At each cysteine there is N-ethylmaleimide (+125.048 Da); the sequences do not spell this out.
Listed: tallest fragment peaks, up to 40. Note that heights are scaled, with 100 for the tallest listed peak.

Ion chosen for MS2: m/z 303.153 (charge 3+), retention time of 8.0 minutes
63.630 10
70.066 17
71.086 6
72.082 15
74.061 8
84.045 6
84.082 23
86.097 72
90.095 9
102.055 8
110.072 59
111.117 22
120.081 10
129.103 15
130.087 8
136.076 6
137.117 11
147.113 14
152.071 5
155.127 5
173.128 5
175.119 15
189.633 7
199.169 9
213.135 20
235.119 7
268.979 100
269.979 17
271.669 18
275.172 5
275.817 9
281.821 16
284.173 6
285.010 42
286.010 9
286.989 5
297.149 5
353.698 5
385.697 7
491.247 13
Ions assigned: 147.11 y(1) +K | 74.06 y(1)(2+) | 284.17 y(2) +H | 385.70 y(6)(2+) | 235.12 b(2) +HP | 129.10 y(1)-H2O | 130.09 y(1)-NH3 | 353.70 y(6)-CH4SO(2+) | 281.82 precursor-CH4SO(3+) | 297.15 precursor-H2O(3+) | 70.07 imm. P | 84.05 imm. E-H2O | 84.08 imm. K-NH3 | 86.10 imm. L/I | 102.06 imm. E | 110.07 imm. H
Hits:
1. HPM[+15.9949]LEHK (98%)
Formula: C39H62N12O11S
Calculated mass: 906.4382 Da
Intensity explained: 43%
Bonds covered: 4 of 6
Taxon: Drosophila melanogaster
Order not fixed by the main ion series: M3-E5

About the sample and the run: The sample comes from Drosophila melanogaster. Digest: trypsin. The peptide ions were fragmented by HCD; the mass spectrometer was Q Exactive Plus.